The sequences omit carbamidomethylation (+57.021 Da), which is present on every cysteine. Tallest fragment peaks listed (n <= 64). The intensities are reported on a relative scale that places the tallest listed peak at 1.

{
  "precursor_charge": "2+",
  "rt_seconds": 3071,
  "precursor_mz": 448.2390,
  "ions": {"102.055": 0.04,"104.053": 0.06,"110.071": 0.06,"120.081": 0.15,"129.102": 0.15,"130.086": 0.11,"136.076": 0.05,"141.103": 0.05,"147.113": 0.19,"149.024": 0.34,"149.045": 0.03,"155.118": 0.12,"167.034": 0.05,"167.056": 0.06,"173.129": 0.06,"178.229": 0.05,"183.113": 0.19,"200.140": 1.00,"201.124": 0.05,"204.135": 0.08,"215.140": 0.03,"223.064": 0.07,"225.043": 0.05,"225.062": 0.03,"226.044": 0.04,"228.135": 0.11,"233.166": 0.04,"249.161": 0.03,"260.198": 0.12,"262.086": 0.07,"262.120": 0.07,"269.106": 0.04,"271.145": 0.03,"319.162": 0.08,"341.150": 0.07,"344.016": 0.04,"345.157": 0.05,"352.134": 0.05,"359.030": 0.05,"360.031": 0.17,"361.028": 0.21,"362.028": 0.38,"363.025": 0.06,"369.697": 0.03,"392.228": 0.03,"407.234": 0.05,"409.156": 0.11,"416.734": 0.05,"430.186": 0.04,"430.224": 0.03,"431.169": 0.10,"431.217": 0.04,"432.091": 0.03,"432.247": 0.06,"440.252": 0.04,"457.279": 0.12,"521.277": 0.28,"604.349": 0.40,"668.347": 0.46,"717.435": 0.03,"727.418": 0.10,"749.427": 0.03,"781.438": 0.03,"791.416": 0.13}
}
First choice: NLFNM(+15.99)IK [0.99]
Precursor mass error: +0.1 ppm
Intensity explained: 49%
Cleavages seen: 6 of 6
Measured neutral mass: 894.463 Da
Order not fixed by the main ion series: none
Ion assignments: y1 +K = 147.113, y2 +I = 260.198, y3 +M(+15.99) = 407.234, y4 +N = 521.277, y5 +F = 668.347, y6 +L = 781.438, b2 +NL = 228.135, y1-H2O = 129.102, y1-NH3 = 130.086, y4-CH4SO = 457.279, y5-CH4SO = 604.349, y6-CH4SO = 717.435, a2 = 200.140, FNM(+15.99) internal = 409.156, immonium M = 104.053, immonium F = 120.081

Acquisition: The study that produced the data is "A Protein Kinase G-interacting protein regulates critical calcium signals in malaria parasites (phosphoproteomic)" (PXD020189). The material is from Plasmodium berghei ANKA. The study examines how the cGMP-dependent protein kinase PKG controls calcium signals in malaria parasites through its partner protein ICM1. Phosphoproteomic analysis in Plasmodium berghei gametocytes maps a densely phosphorylated ICM1 region whose phosphorylation depends on PKG activity. Recorded for this sample: strain: ANKA. The protein sample was treated with trypsin for digestion. Acquisition was done on Orbitrap Fusion Lumos.